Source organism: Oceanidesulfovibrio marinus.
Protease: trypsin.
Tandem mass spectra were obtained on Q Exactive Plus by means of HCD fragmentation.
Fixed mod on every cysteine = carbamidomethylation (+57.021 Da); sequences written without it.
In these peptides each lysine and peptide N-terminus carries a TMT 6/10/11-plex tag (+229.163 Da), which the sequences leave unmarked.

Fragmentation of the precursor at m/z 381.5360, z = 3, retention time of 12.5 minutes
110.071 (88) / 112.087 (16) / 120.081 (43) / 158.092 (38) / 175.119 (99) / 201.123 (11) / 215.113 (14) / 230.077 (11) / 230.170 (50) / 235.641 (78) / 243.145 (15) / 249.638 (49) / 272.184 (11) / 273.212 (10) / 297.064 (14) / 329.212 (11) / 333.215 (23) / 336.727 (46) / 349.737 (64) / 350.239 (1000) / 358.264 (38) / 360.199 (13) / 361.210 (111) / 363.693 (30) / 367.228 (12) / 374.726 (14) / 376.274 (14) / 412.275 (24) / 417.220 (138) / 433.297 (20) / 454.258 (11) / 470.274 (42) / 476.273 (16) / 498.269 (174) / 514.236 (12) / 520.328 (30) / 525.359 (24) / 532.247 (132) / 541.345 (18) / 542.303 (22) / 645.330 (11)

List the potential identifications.
MHIDGGAGR
ID confidence: 0.99
Next best: nothing close

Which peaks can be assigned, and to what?
imm(H)	110.071
imm(R-NH3)	112.087
y1-NH3	158.092
y1	175.119
y2-NH3	215.113
internal-DGG	230.077
cleaved tag	230.170
b2 2+	249.638
a1	333.215
y4	360.199
b1	361.210
b4 2+	363.693
y5	417.220
a2	470.274
b2	498.269
y6-H2O	514.236
y6	532.247
y7	645.330